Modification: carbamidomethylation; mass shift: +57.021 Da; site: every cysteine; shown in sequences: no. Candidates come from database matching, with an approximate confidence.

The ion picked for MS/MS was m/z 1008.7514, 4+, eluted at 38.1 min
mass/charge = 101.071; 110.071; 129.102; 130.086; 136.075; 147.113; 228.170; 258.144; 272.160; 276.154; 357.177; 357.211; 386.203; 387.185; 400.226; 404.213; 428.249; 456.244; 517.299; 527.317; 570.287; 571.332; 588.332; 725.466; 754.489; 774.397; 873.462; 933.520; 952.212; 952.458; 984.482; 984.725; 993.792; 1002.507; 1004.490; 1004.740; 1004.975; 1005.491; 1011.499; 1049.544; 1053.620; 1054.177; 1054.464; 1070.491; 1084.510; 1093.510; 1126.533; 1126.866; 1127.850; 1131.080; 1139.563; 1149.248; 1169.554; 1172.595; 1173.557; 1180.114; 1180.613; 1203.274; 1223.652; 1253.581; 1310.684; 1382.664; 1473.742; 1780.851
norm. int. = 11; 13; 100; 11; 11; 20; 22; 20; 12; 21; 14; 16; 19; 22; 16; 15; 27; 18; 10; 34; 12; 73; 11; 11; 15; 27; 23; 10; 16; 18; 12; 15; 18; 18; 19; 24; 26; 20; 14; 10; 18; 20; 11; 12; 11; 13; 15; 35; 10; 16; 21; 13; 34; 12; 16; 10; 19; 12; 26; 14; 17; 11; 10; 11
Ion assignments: {"y1": 147.113, "y2": 276.154, "y3": 404.213, "y4": 517.299, "y5": 588.332, "y7": 774.397, "y8": 873.462, "y9": 1002.507, "y10": 1139.563, "y10(2+)": 570.287, "y12": 1382.664, "y25(3+)": 993.792, "y28(3+)": 1093.510, "y29(3+)": 1126.533, "b2": 228.170, "b3": 357.211, "b4": 428.249, "b5": 527.317, "b7": 754.489, "b10": 1053.620, "b17(2+)": 933.520, "b21(2+)": 1180.114, "y1-18": 129.102, "y1-17": 130.086, "y2-18": 258.144, "y3-18": 386.203, "y3-17": 387.185, "y9-18": 984.482, "precursor-17(4+)": 1004.490, "int IDAG": 357.177, "immonium Q": 101.071, "immonium H": 110.071, "immonium Y": 136.075, "precursor-17(4+)+i": 1004.740, "y29(3+)+i": 1126.866, "b21(2+)+i": 1180.613}
ID: VKEAVKVAIDAGYRHIDCAYVYQNEHEVGEAIQEK
Probability: 0.99
Modified residues: only the fixed ones | Molecular formula: C177H275N49O57S | Precursor mass error: -2.0 ppm | Backbone bonds with an ion: 19 of 34
Probably co-isolated: GITVTAYSPLGSPDRPWAK, charge 2, m/z 1008.53; its peaks: b3 272.160, y11 1223.652, y12 1310.684, y13 1473.742

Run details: Sample source (organism): Homo sapiens. Recorded for this sample: run type: fraction series; strain: MHCC97H; material: cells; health: hepatocellular carcinoma; method: Q Exactive, data-dependent LC-MS/MS. The experiment used HCD for fragmentation.